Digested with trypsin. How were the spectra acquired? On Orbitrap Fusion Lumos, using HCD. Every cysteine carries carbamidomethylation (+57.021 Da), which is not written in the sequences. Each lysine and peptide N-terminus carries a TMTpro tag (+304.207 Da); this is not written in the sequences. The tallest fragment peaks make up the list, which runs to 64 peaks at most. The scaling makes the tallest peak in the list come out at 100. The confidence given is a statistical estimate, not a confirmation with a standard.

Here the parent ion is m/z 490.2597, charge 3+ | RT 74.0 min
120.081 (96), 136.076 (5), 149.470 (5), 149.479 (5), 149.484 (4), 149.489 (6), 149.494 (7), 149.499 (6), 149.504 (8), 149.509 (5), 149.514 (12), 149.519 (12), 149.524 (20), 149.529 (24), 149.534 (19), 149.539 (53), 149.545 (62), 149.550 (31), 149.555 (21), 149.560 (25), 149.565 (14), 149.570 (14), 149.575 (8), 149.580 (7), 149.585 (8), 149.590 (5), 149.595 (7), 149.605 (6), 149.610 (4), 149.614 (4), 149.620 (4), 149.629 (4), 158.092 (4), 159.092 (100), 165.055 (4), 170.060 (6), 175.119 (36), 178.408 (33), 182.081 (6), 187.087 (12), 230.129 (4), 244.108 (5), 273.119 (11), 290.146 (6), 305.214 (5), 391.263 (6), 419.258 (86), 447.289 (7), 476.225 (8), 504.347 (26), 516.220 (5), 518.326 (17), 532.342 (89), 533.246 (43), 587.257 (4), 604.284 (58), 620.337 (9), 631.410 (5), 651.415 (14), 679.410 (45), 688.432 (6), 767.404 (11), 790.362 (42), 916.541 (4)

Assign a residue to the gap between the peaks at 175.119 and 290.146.
Spacing 115.027 -> aspartate (D), residue mass 115.027.

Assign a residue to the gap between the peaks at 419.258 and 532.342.
Peak-to-peak difference 113.084; matches leucine or isoleucine (L/I), residue mass 113.084.

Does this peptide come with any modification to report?
None.

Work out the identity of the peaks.
ion	m/z
y1+	175.119
y2+	290.146
y3+	476.225
y4+	533.246
y5+	604.284
y6+	790.362
b1+	419.258
b2+	532.342
b3+	679.410
y1-NH3+	158.092
y2-NH3+	273.119
y4-NH3+	516.220
y5-NH3+	587.257
a1+	391.263
a2+	504.347
a3+	651.415
int(GW)	244.108
immonium F	120.081
immonium W	159.092
intact tag	305.214

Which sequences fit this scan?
{"NLFWAGWDR": 0.99}

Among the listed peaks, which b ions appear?
b1, b2 and b3.

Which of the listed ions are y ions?
y1, y2, y3, y4, y5 and y6.

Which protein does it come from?
Lysyl endopeptidase (Q7M135, Lysobacter enzymogenes), residues 128 to 136 (not unique: other genes encoding it, 1).

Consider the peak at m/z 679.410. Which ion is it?
The peak at m/z 679.410 is assigned to b3+, which represents the first 3 residues (NLF), charge 1+.